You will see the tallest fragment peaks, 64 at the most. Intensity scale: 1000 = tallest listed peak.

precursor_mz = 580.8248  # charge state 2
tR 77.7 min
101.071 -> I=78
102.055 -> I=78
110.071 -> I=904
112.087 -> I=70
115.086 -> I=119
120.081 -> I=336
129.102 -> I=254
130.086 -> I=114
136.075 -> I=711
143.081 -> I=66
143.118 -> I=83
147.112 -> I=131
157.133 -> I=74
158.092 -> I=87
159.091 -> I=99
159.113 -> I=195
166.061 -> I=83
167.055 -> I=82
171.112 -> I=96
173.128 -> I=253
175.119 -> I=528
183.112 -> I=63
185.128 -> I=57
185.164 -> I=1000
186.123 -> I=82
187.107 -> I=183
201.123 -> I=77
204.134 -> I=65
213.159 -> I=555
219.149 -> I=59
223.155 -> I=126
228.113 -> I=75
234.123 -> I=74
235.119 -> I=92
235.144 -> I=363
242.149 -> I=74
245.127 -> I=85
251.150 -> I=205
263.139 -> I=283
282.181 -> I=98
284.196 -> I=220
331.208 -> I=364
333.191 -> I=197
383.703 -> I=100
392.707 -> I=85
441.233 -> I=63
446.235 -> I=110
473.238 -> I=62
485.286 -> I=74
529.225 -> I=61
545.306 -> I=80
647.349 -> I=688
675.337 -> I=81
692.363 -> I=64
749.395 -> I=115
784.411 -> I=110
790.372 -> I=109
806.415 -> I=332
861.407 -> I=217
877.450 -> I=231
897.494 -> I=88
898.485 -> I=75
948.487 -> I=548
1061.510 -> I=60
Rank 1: IVAAGGFVDVGR
P(correct): 0.99
Chemical formula: C52H85N15O15 | Mass error: +0.1 ppm | Precursor neutral mass: 1159.635 Da | Residues whose order the peaks leave open: I1-V2, G6-F7, V10-G11
What each peak is: immonium R-NH3 = 112.087, immonium F = 120.081, y1-NH3 = 158.092, y1 = 175.119, a2 = 185.164, b2 = 213.159, internal-VAA = 242.149, b3 = 284.196, y3 = 331.208, y4 = 446.235, y5 = 545.306, y7 = 749.395, y8 = 806.415, y9 = 877.450, y10 = 948.487

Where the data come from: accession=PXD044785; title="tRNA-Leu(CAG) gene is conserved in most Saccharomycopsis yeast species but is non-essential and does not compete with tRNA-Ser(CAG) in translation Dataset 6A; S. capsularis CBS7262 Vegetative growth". The sample was prepared from Saccharomycopsis capsularis. The study asks whether the conserved tRNA-Leu(CAG) gene in Saccharomycopsis yeasts causes CUG codons to be translated as leucine, particularly during sporulation. This dataset profiles the proteome of vegetatively grown S. capsularis CBS7262. One sample was analysed as a fractionated digest and as a whole cell lysate, to check CUG codon translation by mass spectrometry. Recorded for this sample: strain: CBS7262; material: cells; time: vegetative growth, 3 days; medium: YPD agar. The proteins had been digested by trypsin. The instrument in this experiment was Q Exactive; ions were fragmented by HCD.